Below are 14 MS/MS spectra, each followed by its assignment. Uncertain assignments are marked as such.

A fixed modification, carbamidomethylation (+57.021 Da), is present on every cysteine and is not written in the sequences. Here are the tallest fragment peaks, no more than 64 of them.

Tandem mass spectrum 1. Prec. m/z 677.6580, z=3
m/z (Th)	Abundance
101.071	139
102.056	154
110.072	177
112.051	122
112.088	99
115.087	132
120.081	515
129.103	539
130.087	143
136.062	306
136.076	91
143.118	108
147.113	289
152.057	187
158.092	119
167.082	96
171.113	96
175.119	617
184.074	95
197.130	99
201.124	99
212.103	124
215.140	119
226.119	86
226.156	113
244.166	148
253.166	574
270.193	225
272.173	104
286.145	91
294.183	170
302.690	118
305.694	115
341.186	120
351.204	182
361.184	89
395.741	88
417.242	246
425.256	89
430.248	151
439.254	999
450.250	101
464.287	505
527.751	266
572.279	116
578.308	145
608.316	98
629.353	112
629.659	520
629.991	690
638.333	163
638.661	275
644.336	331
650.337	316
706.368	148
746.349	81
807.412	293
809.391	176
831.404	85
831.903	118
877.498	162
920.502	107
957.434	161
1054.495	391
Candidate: QGS[+79.9663]LTGESLSALTQQFQR - 30% or QGSLT[+79.9663]GESLSALTQQFQR - 25% or QGSLTGES[+79.9663]LSALTQQFQR - 20% or QGSLTGESLS[+79.9663]ALTQQFQR - 20%
Too few site-determining ions to place the modification firmly.
Precursor neutral mass: 2029.952 Da
Peak assignments, taking the likeliest candidate:
ion	m/z
a1	101.07
imm E	102.06
imm R-17	112.09
imm F	120.08
a2	158.09
y1	175.12
y3	450.25
y4	578.31
y5	706.37
y6	807.41
y7	920.50

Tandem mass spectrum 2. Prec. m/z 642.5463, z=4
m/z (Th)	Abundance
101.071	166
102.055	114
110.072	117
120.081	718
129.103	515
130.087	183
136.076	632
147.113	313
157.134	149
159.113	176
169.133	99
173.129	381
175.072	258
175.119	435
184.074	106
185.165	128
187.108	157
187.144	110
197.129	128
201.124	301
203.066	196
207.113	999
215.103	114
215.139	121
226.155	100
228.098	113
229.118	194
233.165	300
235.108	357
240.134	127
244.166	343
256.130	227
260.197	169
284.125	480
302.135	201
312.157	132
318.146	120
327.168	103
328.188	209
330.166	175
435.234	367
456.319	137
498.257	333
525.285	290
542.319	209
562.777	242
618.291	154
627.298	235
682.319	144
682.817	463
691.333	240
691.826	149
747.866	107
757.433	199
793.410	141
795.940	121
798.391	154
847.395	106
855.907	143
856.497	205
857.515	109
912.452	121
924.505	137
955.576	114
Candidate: DSVASSVLDTLQEEGS[+79.9663]PTEPNRR - 99%
Modified residues: phosphorylation on S16
Elemental formula: C101H168N31O45P
Calculated mass: 2566.1548 Da
Bond coverage: 5 of 22
Precursor neutral mass: 2566.156 Da
Peak assignments:
ion	m/z
imm Q	101.07
imm E	102.06
a2	175.07
y1	175.12
b2	203.07
b3-18	284.13
b3	302.14
int. LDT-18	312.16
int. VLD	328.19
int. LDT	330.17
y7^2	435.23
y9-98^2	498.26
y4-17	525.29
y4	542.32
y10-98^2	562.78
y11-98^2	627.30
y12-98^2	691.33
y13-98^2	747.87
y14-98^2	798.39
y15-98^2	855.91
y16-98^2	912.45

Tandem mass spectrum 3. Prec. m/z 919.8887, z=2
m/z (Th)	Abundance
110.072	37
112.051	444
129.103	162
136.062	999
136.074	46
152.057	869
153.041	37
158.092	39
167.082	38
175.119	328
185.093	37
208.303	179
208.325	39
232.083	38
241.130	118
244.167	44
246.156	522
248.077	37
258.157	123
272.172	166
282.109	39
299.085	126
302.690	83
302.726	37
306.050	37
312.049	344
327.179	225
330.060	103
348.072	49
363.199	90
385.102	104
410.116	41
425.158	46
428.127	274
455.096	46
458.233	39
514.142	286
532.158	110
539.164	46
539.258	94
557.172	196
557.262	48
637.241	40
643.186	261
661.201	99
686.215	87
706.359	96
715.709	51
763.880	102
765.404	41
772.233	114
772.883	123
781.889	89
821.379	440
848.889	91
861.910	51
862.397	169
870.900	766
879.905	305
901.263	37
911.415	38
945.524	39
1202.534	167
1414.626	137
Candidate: TRS[+79.9663]PDYQQQYESTR - 90%
Modified residues: phosphorylation on S3
Elemental formula: C73H112N23O31P
Calculated mass: 1837.7632 Da
Bond coverage: 6 of 13
Precursor neutral mass: 1837.763 Da
Peak assignments:
ion	m/z
imm Y	136.07
y1-17	158.09
y1	175.12
b2-17	241.13
b2	258.16
b3-98	327.18
y3	363.20
b3	425.16
b5-98	539.26
b5	637.24
precursor-98^2	870.90
y7	911.42
y9	1202.53
y11	1414.63

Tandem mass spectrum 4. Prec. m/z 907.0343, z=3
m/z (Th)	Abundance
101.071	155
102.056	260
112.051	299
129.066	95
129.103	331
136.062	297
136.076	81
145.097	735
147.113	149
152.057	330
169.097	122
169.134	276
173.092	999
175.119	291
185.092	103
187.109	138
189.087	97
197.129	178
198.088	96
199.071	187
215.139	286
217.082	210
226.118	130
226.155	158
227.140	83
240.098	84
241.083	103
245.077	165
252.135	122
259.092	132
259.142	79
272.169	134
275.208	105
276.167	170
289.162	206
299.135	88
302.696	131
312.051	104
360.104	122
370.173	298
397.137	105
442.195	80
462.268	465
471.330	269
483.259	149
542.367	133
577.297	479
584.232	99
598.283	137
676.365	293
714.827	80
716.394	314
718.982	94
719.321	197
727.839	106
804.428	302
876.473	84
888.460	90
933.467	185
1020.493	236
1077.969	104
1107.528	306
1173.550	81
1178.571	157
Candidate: SPNALDGSDDSGS[+79.9663]EEASSEQVDSVTR - 40% or SPNALDGSDDS[+79.9663]GSEEASSEQVDSVTR - 35% or SPNALDGS[+79.9663]DDSGSEEASSEQVDSVTR - 25%
Too few site-determining ions to place the modification firmly.
Precursor neutral mass: 2718.081 Da
Peak assignments, taking the likeliest candidate:
ion	m/z
imm Q	101.07
imm E	102.06
y1	175.12
b2	185.09
y2-17	259.14
y2	276.17
b3	299.14
b4	370.17
y4	462.27
b5	483.26
y5	577.30
b6	598.28
y6	676.37
y7	804.43
y8	933.47
y9	1020.49
y10	1107.53
y11	1178.57

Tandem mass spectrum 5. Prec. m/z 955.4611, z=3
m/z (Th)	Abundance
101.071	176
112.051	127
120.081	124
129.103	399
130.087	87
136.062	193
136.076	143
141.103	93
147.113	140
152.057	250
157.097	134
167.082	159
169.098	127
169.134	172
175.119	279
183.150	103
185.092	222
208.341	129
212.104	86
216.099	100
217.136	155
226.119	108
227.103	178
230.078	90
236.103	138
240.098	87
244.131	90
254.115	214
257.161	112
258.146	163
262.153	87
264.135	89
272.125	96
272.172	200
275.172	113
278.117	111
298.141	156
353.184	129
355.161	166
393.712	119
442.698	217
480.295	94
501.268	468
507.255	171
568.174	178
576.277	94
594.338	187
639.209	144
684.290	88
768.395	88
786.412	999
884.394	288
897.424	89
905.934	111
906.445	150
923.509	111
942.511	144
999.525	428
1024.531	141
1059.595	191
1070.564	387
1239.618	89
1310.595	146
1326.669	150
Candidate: KPLAQQQETSQSPSSVAGGVPLS[+79.9663]GTSSR - 90%
Modified residues: phosphorylation on S23
Elemental formula: C115H195N36O47P
Calculated mass: 2863.3713 Da
Bond coverage: 8 of 27
Precursor neutral mass: 2863.361 Da
Peak assignments:
ion	m/z
imm Q	101.07
y1	175.12
int. SPS-18	254.12
int. SVA	258.15
y2	262.15
int. SPS	272.13
y8-98^2	393.71
y8^2	442.70
y5	507.26
y6-98	576.28
y8-98	786.41
y8	884.39
b8	923.51
y10-98	942.51
y11-98	999.53
b9	1024.53
y12-98	1070.56
b11	1239.62
b12	1326.67

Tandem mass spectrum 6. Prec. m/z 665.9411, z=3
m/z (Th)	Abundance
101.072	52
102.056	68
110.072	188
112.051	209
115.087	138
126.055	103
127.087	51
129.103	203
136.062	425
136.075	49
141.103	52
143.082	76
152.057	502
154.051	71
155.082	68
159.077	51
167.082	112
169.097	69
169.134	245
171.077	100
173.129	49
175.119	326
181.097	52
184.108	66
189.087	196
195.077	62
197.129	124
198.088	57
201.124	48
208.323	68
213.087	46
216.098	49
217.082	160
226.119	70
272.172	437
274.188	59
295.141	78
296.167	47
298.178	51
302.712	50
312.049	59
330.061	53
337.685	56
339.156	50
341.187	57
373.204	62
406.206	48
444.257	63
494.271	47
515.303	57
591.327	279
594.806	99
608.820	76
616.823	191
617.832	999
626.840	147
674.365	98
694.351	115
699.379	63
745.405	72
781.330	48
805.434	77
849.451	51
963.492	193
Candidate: SEPVTESQS[+79.9663]GAAT[+79.9663]PTFAR - 45% or SEPVTES[+79.9663]QSGAAT[+79.9663]PTFAR - 30% or SEPVT[+79.9663]ESQSGAAT[+79.9663]PTFAR - 10%
Too few site-determining ions to place the modification firmly.
Precursor neutral mass: 1994.801 Da
Peak assignments, taking the likeliest candidate:
ion	m/z
imm Q	101.07
imm E	102.06
y1	175.12
a2	189.09
b2	217.08
y5^2	296.17
y6-98^2	337.69
y7-98^2	373.20
y4	494.27
y5	591.33
y6-98	674.37
y7-98	745.41

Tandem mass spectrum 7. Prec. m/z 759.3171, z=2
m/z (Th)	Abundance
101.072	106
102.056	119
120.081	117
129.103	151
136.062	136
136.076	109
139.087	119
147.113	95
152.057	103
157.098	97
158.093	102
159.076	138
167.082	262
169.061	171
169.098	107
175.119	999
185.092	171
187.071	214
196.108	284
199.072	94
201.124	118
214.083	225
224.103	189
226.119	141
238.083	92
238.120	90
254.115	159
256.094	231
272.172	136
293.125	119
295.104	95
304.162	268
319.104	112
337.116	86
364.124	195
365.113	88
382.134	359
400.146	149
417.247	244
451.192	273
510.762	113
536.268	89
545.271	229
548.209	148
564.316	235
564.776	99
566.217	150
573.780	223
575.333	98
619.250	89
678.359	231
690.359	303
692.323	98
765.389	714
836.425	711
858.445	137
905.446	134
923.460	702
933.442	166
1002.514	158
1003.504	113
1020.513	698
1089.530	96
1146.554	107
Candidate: EGSGS[+79.9663]PSASNFLER - 99%
Modified residues: phosphorylation on S5
Elemental formula: C59H93N18O27P
Calculated mass: 1516.6195 Da
Bond coverage: 10 of 13
Precursor neutral mass: 1516.620 Da
Peak assignments:
ion	m/z
a1	102.06
imm F	120.08
int. PS-28	157.10
y1-17	158.09
a2	159.08
int. PS-18	167.08
b2-18	169.06
y1	175.12
int. PS	185.09
b2	187.07
b3-18	256.09
y2	304.16
b5-98	400.15
y3	417.25
y9^2	510.76
y10-98^2	545.27
y4	564.32
y11-98^2	573.78
y5	678.36
y6	765.39
y7	836.43
y8-18	905.45
y8	923.46
y9	1020.51
y10-98	1089.53
y11-98	1146.55

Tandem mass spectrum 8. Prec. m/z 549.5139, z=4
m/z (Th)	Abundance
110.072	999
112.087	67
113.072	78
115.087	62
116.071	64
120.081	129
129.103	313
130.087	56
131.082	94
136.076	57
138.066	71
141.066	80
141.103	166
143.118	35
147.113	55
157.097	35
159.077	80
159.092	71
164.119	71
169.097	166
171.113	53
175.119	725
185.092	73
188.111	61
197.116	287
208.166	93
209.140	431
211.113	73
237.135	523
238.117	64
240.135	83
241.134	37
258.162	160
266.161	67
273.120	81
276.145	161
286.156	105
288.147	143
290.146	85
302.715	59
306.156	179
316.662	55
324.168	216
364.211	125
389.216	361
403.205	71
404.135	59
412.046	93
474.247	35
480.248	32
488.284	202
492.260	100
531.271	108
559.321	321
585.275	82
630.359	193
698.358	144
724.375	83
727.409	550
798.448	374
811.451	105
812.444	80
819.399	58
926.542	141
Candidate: HVSPAGTGNGS[+79.9663]SHKAPAAVVDR - 50% or HVSPAGTGNGSS[+79.9663]HKAPAAVVDR - 30% or HVSPAGT[+79.9663]GNGSSHKAPAAVVDR - 10% or HVS[+79.9663]PAGTGNGSSHKAPAAVVDR - 5%
Too few site-determining ions to place the modification firmly.
Precursor neutral mass: 2194.026 Da
Peak assignments, taking the likeliest candidate:
ion	m/z
imm H	110.07
imm R-17	112.09
int. GT-28	131.08
int. GT-18	141.07
int. PA-28	141.10
int. AV-28	143.12
int. SP-28	157.10
int. GT	159.08
int. PA	169.10
int. AV	171.11
y1	175.12
int. SP	185.09
a2	209.14
b4^2	211.11
b2	237.14
int. APA	240.14
int. HK	266.16
y2-17	273.12
y2	290.15
b3-18	306.16
b7-18^2	316.66
b3	324.17
y7^2	364.21
y3	389.22
b4-18	403.21
b5-18	474.25
y4	488.28
b5	492.26
b6-18	531.27
y5	559.32
y6	630.36
y15-98^2	724.38
y7	727.41
y8	798.45
y9	926.54

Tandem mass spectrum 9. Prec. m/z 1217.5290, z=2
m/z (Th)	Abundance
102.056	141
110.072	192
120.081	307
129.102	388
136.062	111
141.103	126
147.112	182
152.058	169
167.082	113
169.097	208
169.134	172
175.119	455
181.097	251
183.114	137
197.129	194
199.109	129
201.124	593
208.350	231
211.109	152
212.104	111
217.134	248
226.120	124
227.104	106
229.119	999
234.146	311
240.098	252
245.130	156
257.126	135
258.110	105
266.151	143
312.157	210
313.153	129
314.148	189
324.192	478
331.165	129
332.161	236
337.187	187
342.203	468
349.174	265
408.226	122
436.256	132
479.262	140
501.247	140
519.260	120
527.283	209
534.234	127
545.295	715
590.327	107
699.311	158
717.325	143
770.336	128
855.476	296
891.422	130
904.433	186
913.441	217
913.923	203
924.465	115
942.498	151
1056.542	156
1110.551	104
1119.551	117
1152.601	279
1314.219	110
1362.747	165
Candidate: EVLAPFSMS[+79.9663]HTNGRTT[+79.9663]PVDSK - 45% or EVLAPFS[+79.9663]MSHTNGRTT[+79.9663]PVDSK - 15% or EVLAPFSMSHT[+79.9663]NGRTT[+79.9663]PVDSK - 15% or EVLAPFSMS[+79.9663]HTNGRT[+79.9663]TPVDSK - 5%
Too few site-determining ions to place the modification firmly.
Precursor neutral mass: 2433.043 Da
Peak assignments, taking the likeliest candidate:
ion	m/z
a1	102.06
imm H	110.07
imm F	120.08
y1-18	129.10
y1	147.11
a2	201.12
b2-18	211.11
b2	229.12
y2	234.15
int. PVD	312.16
b3-18	324.19
y3-18	331.17
int. PFS	332.16
b3	342.20
y3	349.17
y5-18	527.28
y5	545.30
y9-98	942.50
y10-98	1056.54

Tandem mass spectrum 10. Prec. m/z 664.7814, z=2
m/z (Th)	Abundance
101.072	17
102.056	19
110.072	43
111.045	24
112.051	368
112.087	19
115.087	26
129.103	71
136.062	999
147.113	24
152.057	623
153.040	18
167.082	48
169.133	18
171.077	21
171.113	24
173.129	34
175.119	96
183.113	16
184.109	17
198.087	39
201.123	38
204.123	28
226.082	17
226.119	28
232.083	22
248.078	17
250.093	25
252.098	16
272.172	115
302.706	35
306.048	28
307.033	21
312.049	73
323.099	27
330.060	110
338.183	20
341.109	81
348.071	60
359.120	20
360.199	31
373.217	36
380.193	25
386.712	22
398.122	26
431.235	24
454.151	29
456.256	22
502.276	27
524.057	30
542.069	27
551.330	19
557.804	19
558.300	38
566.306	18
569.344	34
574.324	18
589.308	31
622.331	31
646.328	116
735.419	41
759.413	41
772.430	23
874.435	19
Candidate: QSLS[+79.9663]PS[+79.9663]PVTPR - 40% or QS[+79.9663]LS[+79.9663]PSPVTPR - 30% or QS[+79.9663]LSPS[+79.9663]PVTPR - 15%
Too few site-determining ions to place the modification firmly.
Precursor neutral mass: 1327.548 Da
Peak assignments, taking the likeliest candidate:
ion	m/z
a1	101.07
imm R-17	112.09
y1	175.12
b2-18	198.09
y2	272.17
y3	373.22
y5-18	551.33
y5	569.34
y7-98	735.42

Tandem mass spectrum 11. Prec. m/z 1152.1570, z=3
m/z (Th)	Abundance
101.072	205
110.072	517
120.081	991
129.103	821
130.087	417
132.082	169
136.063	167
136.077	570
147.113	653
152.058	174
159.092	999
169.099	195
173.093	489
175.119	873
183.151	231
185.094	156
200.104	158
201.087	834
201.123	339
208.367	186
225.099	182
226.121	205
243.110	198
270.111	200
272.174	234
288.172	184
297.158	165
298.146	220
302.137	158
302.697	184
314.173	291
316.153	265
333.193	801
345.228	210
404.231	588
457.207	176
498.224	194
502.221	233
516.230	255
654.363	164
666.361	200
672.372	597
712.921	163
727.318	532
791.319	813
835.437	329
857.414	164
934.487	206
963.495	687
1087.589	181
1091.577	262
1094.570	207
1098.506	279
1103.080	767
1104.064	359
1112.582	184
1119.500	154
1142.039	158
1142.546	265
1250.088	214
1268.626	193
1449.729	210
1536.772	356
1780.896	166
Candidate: DRTGM[+15.9949]MT[+79.9663]PGDFASLQESHEGLSTEDYVAWK - 30% or DRTGMM[+15.9949]T[+79.9663]PGDFASLQESHEGLSTEDYVAWK - 25%
Too few site-determining ions to place the modification firmly.
Precursor neutral mass: 3453.449 Da
Peak assignments, taking the likeliest candidate:
ion	m/z
imm Q	101.07
imm H	110.07
imm F	120.08
y1-18	129.10
y1-17	130.09
imm Y	136.08
y1	147.11
imm W	159.09
int. PGD	270.11
y2	333.19
y3	404.23
y5	666.36
b7-98	791.32
y9	1098.51
precursor-98^3	1119.50
y11	1268.63

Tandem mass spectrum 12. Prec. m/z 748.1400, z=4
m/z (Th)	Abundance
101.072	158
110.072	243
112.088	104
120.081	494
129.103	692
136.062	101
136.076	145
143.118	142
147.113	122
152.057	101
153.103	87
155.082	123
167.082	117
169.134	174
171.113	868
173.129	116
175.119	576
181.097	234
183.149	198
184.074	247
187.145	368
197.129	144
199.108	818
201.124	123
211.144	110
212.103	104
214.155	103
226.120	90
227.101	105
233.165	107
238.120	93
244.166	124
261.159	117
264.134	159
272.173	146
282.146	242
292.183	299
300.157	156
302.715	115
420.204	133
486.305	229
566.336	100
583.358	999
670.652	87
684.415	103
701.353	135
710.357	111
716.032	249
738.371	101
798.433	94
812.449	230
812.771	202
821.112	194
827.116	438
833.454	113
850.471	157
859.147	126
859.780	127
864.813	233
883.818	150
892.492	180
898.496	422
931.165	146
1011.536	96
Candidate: TPTISLTRPT[+79.9663]ETSRPVTATSQTPPLTR - 15% or TPTISLTRPTETSRPVTATS[+79.9663]QTPPLTR - 15% or TPTISLTRPTETS[+79.9663]RPVTATSQTPPLTR - 10% or TPTISLTRPTETSRPVT[+79.9663]ATSQTPPLTR - 10%
Too few site-determining ions to place the modification firmly.
Precursor neutral mass: 2988.531 Da
Peak assignments, taking the likeliest candidate:
ion	m/z
imm Q	101.07
imm R-17	112.09
a2	171.11
y1	175.12
b2-18	181.10
b2	199.11
b3-18	282.15
y5^2	292.18
b3	300.16
y4	486.31
y5-17	566.34
y5	583.36
y6	684.42
y23^3	859.78
y25^3	931.17
y19-98^2	1011.54

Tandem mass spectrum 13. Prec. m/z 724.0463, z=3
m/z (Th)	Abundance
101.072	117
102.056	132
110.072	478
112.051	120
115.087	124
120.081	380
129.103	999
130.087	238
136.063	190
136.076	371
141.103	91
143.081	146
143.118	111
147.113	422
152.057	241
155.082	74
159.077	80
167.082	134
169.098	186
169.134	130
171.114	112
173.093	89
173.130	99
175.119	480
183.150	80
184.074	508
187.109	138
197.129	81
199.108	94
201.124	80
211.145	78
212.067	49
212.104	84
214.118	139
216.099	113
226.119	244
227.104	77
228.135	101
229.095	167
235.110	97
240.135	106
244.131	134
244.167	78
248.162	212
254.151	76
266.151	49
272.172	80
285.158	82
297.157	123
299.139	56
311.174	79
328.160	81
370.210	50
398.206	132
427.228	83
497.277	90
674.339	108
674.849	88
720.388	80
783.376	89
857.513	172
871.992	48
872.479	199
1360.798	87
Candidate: DKATGAS[+79.9663]VPVGIHPSNVVITK - 75% or DKAT[+79.9663]GASVPVGIHPSNVVITK - 15%
Too few site-determining ions to place the modification firmly.
Precursor neutral mass: 2169.117 Da
Peak assignments, taking the likeliest candidate:
ion	m/z
imm H	110.07
y1-18	129.10
y1-17	130.09
y1	147.11
b2-18	226.12
b2-17	227.10
b2	244.13
y2	248.16
int. PVG	254.15
b3-18	297.16
int. PSN	299.14
b4-18	398.21
int. PSNVV	497.28
y8	857.51
y13	1360.80

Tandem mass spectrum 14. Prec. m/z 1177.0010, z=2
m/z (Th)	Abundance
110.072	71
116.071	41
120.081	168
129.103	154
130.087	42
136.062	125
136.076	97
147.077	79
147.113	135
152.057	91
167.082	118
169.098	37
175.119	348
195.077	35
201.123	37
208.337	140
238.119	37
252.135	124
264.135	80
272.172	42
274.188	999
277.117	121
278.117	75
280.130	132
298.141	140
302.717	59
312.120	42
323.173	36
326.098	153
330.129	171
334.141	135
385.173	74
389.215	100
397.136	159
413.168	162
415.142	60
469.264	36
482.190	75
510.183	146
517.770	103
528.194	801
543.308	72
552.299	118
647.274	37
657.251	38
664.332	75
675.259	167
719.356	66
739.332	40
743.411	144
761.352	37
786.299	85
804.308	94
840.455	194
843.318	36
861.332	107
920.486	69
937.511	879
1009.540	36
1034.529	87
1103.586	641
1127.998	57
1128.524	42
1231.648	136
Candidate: [-17.0265]-QSVDDFEGYGAPS[+79.9663]PPPKEDVR - 99%
Modified residues: cyclisation to pyroglutamate on the N-terminus and phosphorylation on S13
Elemental formula: C100H146N25O39P
Calculated mass: 2351.9947 Da
Bond coverage: 12 of 20
Precursor neutral mass: 2351.987 Da
Peak assignments:
ion	m/z
imm F	120.08
imm Y	136.08
int. AP	169.10
y1	175.12
y2	274.19
int. FE	277.12
b3-18	280.13
b3	298.14
int. VDD	330.13
int. FEG	334.14
a4	385.17
y3	389.22
b4	413.17
b5-18	510.18
b5	528.19
y10-98^2	552.30
b6-18	657.25
int. PPPKED	664.33
b6	675.26
y6	743.41
b7-18	786.30
b7	804.31
y7	840.46
b8-18	843.32
b8	861.33
y8-17	920.49
y8	937.51
y10-98	1103.59
y12-98	1231.65

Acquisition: Organism(s): Neurospora crassa. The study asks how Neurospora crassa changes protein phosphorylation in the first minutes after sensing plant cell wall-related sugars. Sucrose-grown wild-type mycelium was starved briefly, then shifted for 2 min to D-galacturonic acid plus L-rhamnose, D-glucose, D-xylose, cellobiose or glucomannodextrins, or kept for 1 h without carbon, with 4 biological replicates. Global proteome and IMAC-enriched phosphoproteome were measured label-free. The digestion used trypsin. The instrument in this experiment was Q Exactive.